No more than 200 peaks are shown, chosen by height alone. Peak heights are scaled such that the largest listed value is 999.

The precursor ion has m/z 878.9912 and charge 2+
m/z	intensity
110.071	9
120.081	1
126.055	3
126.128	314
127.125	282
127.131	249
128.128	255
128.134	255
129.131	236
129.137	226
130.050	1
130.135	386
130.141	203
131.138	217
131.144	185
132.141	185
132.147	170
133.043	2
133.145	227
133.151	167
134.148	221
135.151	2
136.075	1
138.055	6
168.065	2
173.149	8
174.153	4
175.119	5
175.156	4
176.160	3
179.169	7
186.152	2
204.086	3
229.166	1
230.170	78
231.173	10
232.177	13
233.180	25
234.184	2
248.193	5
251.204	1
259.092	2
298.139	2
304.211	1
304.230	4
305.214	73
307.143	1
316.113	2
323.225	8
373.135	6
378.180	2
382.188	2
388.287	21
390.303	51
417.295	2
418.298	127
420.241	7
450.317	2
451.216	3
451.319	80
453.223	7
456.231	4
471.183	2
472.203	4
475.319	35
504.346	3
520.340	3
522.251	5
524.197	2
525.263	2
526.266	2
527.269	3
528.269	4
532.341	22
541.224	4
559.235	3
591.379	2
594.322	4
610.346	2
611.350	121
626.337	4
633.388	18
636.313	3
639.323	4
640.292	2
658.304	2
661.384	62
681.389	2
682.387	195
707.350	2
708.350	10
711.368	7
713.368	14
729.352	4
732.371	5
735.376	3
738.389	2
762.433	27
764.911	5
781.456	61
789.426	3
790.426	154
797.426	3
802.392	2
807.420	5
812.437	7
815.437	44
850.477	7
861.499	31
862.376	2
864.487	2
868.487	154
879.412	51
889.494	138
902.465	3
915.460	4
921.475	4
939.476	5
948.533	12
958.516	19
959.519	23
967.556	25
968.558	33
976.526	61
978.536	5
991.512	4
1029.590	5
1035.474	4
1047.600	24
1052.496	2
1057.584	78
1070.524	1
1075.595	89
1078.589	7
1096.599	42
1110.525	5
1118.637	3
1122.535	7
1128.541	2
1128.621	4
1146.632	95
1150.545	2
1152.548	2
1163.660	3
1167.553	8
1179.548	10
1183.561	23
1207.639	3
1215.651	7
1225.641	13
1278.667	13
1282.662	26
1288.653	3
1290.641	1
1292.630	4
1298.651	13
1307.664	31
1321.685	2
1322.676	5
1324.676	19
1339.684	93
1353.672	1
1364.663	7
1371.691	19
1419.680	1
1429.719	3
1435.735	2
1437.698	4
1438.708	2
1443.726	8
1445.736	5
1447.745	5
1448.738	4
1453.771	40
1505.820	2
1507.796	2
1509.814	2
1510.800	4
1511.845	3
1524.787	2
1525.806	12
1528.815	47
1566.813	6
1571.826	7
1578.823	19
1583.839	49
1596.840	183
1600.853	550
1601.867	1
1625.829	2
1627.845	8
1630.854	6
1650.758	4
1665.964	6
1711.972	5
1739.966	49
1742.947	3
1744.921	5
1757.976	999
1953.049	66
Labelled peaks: 451.319 (y1 +K[TMTpro]); 611.350 (y2 +C[Carbamidomethyl]); 682.387 (y3 +A); 781.456 (y4 +V); 868.487 (y5 +S); 967.556 (y6 +V); 1096.599 (y7 +E); 1225.641 (y8 +E); 1282.662 (y9 +G); 1339.684 (y10 +G); 418.298 (b1 +[TMTpro]-L); 475.319 (b2 +G); 532.341 (b3 +G); 661.384 (b4 +E); 790.426 (b5 +E); 889.494 (b6 +V); 976.526 (b7 +S); 1075.595 (b8 +V); 1146.632 (b9 +A); 594.322 (y2-NH3); 850.477 (y5-H2O); 1078.589 (y7-H2O); 1207.639 (y8-H2O); 958.516 (b7-H2O); 1057.584 (b8-H2O); 1128.621 (b9-H2O); 1288.653 (b10-H2O); 390.303 (a1); 504.346 (a3); 633.388 (a4); 762.433 (a5); 861.499 (a6); 948.533 (a7); 1047.600 (a8); 1118.637 (a9); 259.092 (int. EE); 316.113 (int. GEE); 373.135 (int. GGEE); 133.043 (immonium C(cam)); 305.214 (whole tag); 126.128 (tag reporter); 127.125 (tag reporter); 127.131 (tag reporter); 128.128 (tag reporter); 128.134 (tag reporter); 129.131 (tag reporter); 129.137 (tag reporter); 130.135 (tag reporter); 130.141 (tag reporter); 131.138 (tag reporter); 131.144 (tag reporter); 132.141 (tag reporter); 132.147 (tag reporter); 133.145 (tag reporter); 133.151 (tag reporter); 134.148 (tag reporter); 135.151 (tag reporter); 959.519 (b7-H2O isotope)
Possible peptides:
1) [TMTpro]-LGGEEVSVAC[Carbamidomethyl]K[TMTpro] 0.99
Molecular formula: C63[13C]14H131N15[15N]4O24S; Monoisotopic mass: 1755.9686 Da; Measured neutral mass: 1755.968 Da; Order not fixed by the main ion series: none

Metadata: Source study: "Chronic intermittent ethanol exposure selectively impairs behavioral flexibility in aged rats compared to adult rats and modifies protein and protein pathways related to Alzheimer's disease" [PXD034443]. The biological material was derived from Rattus norvegicus. Sample conditions: material: hippocampus; time: young adult (8 weeks old at start); tmt mix: ethanol gavage and water gavage rats; fraction: 24. Digestion enzyme: trypsin. MS used: Q Exactive HF.